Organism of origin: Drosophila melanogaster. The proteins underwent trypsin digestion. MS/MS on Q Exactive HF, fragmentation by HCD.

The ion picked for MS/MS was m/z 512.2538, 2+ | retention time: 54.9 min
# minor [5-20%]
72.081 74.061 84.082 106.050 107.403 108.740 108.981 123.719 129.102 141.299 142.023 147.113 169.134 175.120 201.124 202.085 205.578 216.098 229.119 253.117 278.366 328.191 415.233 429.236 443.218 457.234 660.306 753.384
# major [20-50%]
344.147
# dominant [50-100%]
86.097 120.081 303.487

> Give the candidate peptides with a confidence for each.
1. IDDIVNTFS (prob. 0.98)

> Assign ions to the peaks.
72.081 -> V immonium, 74.061 -> T immonium, 86.097 -> L/I immonium, 106.050 -> y1+, 120.081 -> F immonium, 201.124 -> a2+, 216.098 -> internal-NT, 229.119 -> b2+, 253.117 -> y2+, 344.147 -> b3+, 429.236 -> a4+, 443.218 -> internal-DDIV, 457.234 -> b4+, 753.384 -> b7-H2O+

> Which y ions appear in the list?
y1 and y2.

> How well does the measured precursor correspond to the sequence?
The error is +1.0 ppm, given a calculated m/z of 512.2533.

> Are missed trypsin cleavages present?
Count: 0.

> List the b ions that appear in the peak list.
b2, b3 and b4.